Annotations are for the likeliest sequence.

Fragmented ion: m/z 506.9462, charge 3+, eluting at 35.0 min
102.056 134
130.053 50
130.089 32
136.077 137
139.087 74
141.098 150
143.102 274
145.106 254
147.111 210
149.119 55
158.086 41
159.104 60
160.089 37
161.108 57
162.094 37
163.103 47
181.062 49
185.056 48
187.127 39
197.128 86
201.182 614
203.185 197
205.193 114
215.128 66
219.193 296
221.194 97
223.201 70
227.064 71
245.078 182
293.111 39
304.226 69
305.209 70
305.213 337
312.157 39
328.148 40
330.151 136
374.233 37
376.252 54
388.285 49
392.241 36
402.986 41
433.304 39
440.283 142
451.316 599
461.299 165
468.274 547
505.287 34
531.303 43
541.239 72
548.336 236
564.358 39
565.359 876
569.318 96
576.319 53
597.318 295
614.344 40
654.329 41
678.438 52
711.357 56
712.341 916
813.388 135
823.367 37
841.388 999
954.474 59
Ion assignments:
- y1 +K[iTRAQ8plex], 451.316
- y2 +N, 565.359
- y3 +I, 678.438
- b1 +[iTRAQ8plex]-Y, 468.274
- b2 +E, 597.318
- b3 +D, 712.341
- b4 +E, 841.388
- b5 +I, 954.474
- y1-18, 433.304
- y2-17, 548.336
- b4-18, 823.367
- a1, 440.283
- a2, 569.318
- a4, 813.388
- int. ED-18, 227.064
- int. ED, 245.078
- imm. Y, 136.077
- cleaved tag, 305.213
Proposed sequence: [iTRAQ8plex]-YEDEINK[iTRAQ8plex] [0.99]
Modified residues: an iTRAQ 8-plex tag on the N-terminus and an iTRAQ 8-plex tag on K7
Elemental formula: C53[13C]14H107N15[15N]2O22
Theoretical neutral mass: 1517.8187 Da
Matched intensity: 57%
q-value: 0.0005
Precursor neutral mass: 1517.817 Da

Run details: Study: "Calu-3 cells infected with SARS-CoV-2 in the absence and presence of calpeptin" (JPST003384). Sample species: Homo sapiens. Experimental condition: strain: Calu-3; material: cells. The proteins were cleaved with trypsin. The measurements were made on TripleTOF 5600.